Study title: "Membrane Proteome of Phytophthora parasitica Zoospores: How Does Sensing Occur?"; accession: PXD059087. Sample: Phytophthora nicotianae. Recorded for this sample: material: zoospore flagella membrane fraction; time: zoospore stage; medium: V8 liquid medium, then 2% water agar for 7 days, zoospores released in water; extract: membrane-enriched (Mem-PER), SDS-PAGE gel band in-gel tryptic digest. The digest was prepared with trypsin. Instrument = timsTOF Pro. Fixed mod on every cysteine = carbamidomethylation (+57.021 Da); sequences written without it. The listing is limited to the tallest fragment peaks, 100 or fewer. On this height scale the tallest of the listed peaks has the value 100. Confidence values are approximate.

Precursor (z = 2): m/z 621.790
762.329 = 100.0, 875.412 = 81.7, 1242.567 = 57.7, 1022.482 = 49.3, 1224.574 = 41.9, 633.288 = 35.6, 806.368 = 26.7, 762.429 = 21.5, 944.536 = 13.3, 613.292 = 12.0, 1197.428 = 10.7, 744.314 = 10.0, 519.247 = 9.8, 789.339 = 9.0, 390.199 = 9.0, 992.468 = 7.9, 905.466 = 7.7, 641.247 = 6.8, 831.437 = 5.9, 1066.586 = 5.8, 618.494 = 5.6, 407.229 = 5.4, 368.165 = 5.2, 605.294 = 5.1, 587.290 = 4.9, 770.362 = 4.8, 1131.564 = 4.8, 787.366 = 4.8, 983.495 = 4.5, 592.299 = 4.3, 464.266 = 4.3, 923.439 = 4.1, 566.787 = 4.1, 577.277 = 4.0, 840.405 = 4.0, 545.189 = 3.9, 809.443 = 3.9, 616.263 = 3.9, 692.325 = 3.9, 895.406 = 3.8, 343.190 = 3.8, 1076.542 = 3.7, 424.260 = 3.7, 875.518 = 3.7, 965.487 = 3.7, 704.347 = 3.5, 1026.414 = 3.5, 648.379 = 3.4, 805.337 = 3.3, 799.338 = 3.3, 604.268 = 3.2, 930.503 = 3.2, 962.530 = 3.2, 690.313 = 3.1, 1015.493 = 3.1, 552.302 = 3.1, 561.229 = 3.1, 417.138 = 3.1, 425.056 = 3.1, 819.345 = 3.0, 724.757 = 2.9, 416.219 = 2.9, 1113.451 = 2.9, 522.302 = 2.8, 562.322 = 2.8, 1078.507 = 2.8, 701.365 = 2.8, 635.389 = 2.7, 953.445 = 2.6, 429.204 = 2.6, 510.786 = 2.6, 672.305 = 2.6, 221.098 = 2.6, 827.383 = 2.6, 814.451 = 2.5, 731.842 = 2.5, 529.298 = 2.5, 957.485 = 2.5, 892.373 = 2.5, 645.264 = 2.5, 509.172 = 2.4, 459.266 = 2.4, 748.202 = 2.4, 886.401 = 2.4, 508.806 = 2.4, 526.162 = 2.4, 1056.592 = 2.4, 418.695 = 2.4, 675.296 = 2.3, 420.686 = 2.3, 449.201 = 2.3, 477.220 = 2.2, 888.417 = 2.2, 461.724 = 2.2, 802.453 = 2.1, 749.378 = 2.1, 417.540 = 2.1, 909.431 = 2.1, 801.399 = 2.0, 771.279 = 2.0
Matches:
#1 GYFIENEGDAK (0.99)
PTMs: none
Elemental formula: C55H79N13O20
Calculated mass: 1241.5564 Da
Intensity explained: 47%
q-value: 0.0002
Order taken from the database: G1-Y2, G8-K11
Peak annotations:
368.165	b3
390.199	y4
429.204	y8-H2O++
519.247	y5
616.263	y6-NH3
633.288	y6
744.314	y7-H2O
762.329	y7
875.412	y8
1022.482	y9
1242.567	precursor